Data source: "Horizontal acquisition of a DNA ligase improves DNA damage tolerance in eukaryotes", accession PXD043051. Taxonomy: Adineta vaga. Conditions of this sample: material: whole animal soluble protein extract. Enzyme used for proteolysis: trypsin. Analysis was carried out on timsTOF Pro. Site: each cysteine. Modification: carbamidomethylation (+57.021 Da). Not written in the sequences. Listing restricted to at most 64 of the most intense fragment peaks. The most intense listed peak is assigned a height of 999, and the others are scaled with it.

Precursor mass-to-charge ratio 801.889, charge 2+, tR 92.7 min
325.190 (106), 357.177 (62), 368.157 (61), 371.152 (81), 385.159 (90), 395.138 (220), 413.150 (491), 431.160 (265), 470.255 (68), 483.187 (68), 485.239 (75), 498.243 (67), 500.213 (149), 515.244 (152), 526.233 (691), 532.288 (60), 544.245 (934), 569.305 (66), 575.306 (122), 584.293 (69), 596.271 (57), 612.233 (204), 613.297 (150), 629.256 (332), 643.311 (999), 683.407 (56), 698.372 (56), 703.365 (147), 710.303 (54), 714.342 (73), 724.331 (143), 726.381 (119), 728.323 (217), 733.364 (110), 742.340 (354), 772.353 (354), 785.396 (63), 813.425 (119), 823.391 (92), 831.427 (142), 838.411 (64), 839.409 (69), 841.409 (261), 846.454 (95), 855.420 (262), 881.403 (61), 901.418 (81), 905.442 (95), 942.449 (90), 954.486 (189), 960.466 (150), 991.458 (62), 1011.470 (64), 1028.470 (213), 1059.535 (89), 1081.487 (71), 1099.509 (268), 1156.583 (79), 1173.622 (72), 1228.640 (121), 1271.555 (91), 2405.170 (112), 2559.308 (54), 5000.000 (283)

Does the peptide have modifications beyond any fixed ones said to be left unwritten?
Yes, report cyclisation to pyroglutamate on the N-terminus.

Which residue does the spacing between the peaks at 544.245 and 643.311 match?
The interval measures 99.066 and matches valine (V), residue mass 99.068.

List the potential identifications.
[-17.0265]-QMSTLVEQQAGDILS (confidence 99%)

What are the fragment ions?
357.177,int. VEQ
413.150,b4-18
431.160,b4
485.239,int. VEQQ
526.233,b5-18
544.245,b5
575.306,y6
643.311,b6
703.365,y7
772.353,b7
831.427,y8
942.449,y9-18
960.466,y9
1028.470,b9
1059.535,y10
1081.487,b10-18
1099.509,b10
1271.555,b12